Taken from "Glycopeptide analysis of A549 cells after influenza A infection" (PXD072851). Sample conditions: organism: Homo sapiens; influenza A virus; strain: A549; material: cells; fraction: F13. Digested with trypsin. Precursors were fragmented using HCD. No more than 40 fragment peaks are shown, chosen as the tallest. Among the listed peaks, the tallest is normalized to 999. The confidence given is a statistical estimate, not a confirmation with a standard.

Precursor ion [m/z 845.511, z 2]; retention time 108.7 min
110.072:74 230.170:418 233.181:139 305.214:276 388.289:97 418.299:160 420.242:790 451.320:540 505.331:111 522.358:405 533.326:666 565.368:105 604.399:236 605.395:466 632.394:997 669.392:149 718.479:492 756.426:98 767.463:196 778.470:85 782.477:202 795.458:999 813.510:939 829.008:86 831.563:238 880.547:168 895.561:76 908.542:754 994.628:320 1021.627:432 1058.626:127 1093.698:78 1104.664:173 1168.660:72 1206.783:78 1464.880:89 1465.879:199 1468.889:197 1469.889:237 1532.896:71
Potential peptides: {"(tmtpro)-DLVYILM(ox)AK(tmtpro)": "confident, 99%"}
PTMs: a TMTpro tag on the N-terminus, oxidation on M7 and a TMTpro tag on K9
Elemental formula: C66[13C]14H134N12[15N]4O20S
Calculated mass: 1689.0032 Da
Share of listed intensity explained: 83%
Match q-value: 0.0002
Protein match: Integrator complex subunit 8 (INTS8, Q75QN2)
Taxon: Homo sapiens
Precursor neutral mass: 1689.007 Da
Stretches of unproven order: none
Fragment matches: 451.320 y1, 522.358 y2, 669.392 y3, 782.477 y4, 895.561 y5, 1058.626 y6, 420.242 b1, 533.326 b2, 632.394 b3, 795.458 b4, 908.542 b5, 1021.627 b6, 1168.660 b7, 605.395 y3-CH4SO, 718.479 y4-CH4SO, 831.563 y5-CH4SO, 994.628 y6-CH4SO, 1093.698 y7-CH4SO, 1206.783 y8-CH4SO, 1104.664 b7-CH4SO, 505.331 a2, 604.399 a3, 767.463 a4, 880.547 a5, 813.510 precursor-CH4SO^2, 305.214 intact tag